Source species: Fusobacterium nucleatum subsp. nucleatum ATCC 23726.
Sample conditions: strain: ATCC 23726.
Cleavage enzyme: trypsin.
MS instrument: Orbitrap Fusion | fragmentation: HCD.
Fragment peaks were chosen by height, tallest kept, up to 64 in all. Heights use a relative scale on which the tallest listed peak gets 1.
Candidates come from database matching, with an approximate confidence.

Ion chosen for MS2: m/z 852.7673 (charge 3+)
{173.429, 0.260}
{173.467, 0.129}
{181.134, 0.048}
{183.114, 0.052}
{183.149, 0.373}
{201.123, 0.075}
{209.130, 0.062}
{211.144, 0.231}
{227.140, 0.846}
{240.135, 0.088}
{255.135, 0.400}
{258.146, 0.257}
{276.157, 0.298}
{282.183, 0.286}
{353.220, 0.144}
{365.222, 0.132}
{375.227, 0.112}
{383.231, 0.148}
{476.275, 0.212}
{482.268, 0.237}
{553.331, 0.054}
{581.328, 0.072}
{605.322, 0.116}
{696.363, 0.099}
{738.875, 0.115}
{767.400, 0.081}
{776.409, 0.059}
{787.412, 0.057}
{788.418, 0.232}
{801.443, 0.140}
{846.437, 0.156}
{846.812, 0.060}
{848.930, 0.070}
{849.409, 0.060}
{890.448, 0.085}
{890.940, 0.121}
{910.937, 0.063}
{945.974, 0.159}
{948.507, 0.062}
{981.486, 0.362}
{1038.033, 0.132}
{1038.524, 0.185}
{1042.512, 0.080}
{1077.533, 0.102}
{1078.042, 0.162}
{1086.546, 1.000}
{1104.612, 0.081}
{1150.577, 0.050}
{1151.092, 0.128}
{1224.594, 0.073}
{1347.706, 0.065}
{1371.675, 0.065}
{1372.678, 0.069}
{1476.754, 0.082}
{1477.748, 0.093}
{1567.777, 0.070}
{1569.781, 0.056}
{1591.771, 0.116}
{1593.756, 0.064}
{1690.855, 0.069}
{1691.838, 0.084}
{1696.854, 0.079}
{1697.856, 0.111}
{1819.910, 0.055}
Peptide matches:
1) EVK[+27.9949]PIAAEVDENERFPVETVEK (80%)
2) [+27.9949]-EVKPIAAEVDENERFPVETVEK (10%)
Source protein: Acyl-CoA dehydrogenase, C-terminal domain protein (bcd2, D5RDU9)
Taxon: Fusobacterium nucleatum
Interpreted peaks for the leading candidate: y2 (276.157), y3 (375.227), y4 (476.275), y5 (605.322), y7 (801.443), y8 (948.507), y9 (1104.612), y11 (1347.706), y12 (1476.754), y12(2+) (738.875), y13 (1591.771), y14 (1690.855), y15 (1819.910), y16(2+) (945.974), y17(2+) (981.486), y18(2+) (1038.033), y19(2+) (1086.546), b4 (482.268), y2-18 (258.146), y19-18(2+) (1077.533), y19-17(2+) (1078.042), a2 (201.123), int(PI-28) (183.149), int(PI) (211.144), int(PIA) (282.183), int(VK[+27.9949]P) (353.220), y12 M+1 (1477.748)